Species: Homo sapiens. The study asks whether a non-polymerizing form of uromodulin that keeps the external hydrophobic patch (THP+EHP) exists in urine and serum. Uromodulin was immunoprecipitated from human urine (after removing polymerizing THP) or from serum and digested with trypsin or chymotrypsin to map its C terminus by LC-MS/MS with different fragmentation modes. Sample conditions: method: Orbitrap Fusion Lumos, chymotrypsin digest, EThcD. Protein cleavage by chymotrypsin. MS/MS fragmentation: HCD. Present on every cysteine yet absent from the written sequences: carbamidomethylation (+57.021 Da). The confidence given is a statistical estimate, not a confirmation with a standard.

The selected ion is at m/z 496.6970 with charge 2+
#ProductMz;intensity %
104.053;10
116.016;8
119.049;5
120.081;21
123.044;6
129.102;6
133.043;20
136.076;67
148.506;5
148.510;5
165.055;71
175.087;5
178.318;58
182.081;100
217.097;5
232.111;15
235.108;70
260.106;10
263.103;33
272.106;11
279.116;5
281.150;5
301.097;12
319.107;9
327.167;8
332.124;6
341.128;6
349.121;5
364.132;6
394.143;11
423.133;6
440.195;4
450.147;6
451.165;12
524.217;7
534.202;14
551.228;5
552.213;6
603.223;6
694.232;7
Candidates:
  DFMGTCVY	0.99
Modifications: only the fixed ones; Elemental formula: C43H61N9O14S2; Theoretical neutral mass: 991.3779 Da; Error: +1.5 ppm; Matched intensity: 65%; Cleavages seen: 6 of 7; Protein match: IgGFc-binding protein (FCGBP, Q9Y6R7); Organism: Homo sapiens; Measured neutral mass: 991.379 Da; Residues whose order the peaks leave open: D1-F2
Peak annotations:
- 182.081: y1
- 235.108: a2
- 136.076: imm. Y
- 263.103: b2
- 120.081: imm. F
- 133.043: imm. C(cam)
- 232.111: CV-CO internal
- 534.202: b5-H2O
- 301.097: GTC-H2O internal
- 451.165: b4
- 394.143: b3
- 104.053: imm. M
- 260.106: CV internal
- 319.107: GTC internal
- 694.232: b6-H2O
- 524.217: y4-H2O
- 450.147: MGTC internal
- 552.213: b5
- 281.150: y2
- 279.116: FM internal